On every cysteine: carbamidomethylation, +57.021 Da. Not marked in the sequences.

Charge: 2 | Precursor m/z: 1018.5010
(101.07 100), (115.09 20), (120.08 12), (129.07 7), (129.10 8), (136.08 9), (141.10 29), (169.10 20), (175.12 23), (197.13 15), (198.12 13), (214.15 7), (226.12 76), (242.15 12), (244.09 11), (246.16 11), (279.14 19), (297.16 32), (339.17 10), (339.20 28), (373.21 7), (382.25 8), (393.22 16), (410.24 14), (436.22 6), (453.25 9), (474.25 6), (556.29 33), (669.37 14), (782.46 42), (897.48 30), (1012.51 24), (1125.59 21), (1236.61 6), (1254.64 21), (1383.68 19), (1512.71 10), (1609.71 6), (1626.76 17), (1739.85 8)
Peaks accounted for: y1 +R = 175.12; y2 +A = 246.16; y3 +F = 393.22; y4 +Y = 556.29; y5 +I = 669.37; y6 +L = 782.46; y7 +D = 897.48; y8 +D = 1012.51; y9 +I = 1125.59; y10 +E = 1254.64; y11 +E = 1383.68; y12 +E = 1512.71; y13 +N = 1626.76; y14 +L = 1739.85; b2 +AP = 169.10; b3 +Q = 297.16; b4 +L = 410.24; b3-H2O = 279.14; a2 = 141.10; a4 = 382.25; int PQ-CO = 198.12; int QL-CO = 214.15; int PQ = 226.12; int QL = 242.15; int NE = 244.09; int PQL = 339.20; int PQLN = 453.25; imm Q = 101.07; imm F = 120.08; imm Y = 136.08
Best candidate: APQLNEEEIDDLIYFAR (0.99)
Matched intensity: 88%
Termini: one end was not made by the enzyme

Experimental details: Sample: Neurospora crassa. Experimental condition: strain: FGSC 2489; genotype: wild type; medium: Vogel's salts, pre-grown on 2% sucrose; treatment: D-galacturonic acid + L-rhamnose; dose: 1 mM each; time: 2 minute. The protease used was trypsin. Measured on Q Exactive.